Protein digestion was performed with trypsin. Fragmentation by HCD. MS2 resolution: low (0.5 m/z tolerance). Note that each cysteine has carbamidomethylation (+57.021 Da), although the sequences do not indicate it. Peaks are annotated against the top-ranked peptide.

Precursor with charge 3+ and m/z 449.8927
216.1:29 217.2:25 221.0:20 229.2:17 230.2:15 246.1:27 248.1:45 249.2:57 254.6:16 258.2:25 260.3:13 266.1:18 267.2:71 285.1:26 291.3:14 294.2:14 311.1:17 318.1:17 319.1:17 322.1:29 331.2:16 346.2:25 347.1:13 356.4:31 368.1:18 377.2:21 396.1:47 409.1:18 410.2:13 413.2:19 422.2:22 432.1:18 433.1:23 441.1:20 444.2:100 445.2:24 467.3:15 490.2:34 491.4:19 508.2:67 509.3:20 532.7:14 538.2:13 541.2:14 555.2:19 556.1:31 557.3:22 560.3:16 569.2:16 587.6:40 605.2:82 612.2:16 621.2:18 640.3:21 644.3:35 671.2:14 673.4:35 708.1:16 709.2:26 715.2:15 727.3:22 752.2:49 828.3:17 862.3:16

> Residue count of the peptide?
Residue count: 11.

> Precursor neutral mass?
1346.656 Da, the result of (m/z minus 1.00728) times 3.

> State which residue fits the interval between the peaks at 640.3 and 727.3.
The interval measures 87.0 and matches serine (S), residue mass 87.0.

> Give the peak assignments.
* 322.1 = y2
* 508.2 = y3
* 621.2 = y4
* 422.2 = b4
* 569.2 = b5
* 640.3 = b6
* 727.3 = b7
* 587.6 = b10(2+)
* 490.2 = y3-18
* 285.1 = b3 or b5(2+)
* 444.2 = precursor-18(3+)
* 509.3 = y3 iso1

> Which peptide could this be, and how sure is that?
{"GVQHFASLWM[+15.9949]R": "very high"}